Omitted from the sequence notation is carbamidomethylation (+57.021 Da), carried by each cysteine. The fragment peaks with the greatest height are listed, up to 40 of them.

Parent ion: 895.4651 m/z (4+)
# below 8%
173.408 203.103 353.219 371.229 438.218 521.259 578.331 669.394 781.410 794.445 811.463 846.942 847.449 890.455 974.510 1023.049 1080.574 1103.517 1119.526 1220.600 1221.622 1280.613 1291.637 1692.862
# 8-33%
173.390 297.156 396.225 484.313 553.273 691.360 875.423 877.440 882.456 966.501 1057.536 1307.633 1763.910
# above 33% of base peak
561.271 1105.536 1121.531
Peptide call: not identified
Observed mass: 3577.831 Da

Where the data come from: This one is from Ferrimicrobium acidiphilum DSM 19497. The digestion used trypsin. Instrument used: Orbitrap Fusion. Fragmentation used: HCD.